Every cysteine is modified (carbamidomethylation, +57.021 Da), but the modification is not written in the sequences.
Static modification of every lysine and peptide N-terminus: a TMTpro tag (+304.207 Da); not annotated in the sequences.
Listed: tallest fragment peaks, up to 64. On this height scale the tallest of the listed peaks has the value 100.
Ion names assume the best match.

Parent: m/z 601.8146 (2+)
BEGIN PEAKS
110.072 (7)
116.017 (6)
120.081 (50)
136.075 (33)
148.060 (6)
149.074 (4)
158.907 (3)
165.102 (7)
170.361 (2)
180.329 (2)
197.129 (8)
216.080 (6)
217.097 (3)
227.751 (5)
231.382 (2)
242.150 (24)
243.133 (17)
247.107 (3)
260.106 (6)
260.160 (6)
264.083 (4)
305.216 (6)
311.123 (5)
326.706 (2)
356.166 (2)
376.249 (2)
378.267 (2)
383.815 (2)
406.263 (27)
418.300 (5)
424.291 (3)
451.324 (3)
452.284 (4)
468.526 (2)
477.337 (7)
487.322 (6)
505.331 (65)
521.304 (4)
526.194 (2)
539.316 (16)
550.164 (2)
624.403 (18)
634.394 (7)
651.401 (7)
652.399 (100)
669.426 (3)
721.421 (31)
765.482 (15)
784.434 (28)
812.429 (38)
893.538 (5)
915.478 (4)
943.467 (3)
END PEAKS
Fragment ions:
  260.160 y2
  406.263 b1
  505.331 b2
  652.399 b3
  812.429 b4
  943.467 b5
  242.150 y2-H2O
  243.133 y2-NH3
  487.322 b2-H2O
  634.394 b3-H2O
  378.267 a1
  477.337 a2
  624.403 a3
  784.434 a4
  915.478 a5
  260.106 int MQ
  120.081 imm. F
  305.216 whole tag
Best candidate: TVFCMQL (prob. 0.95)
Formula: C47[13C]7H88N10[15N]2O14S2; Intensity explained: 66%; Cleavages seen: 5 of 6; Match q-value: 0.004; Measured neutral mass: 1201.615 Da; Cleavage: one end was not made by the enzyme

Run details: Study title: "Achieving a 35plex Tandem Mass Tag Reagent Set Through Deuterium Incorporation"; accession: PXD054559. The specimen is from Homo sapiens. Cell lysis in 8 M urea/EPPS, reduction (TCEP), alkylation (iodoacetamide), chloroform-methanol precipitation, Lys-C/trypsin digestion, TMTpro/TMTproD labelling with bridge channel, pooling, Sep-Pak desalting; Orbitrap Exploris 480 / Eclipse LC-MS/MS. Sample conditions: material: cells. The digestion used trypsin. Ion dissociation was performed by HCD.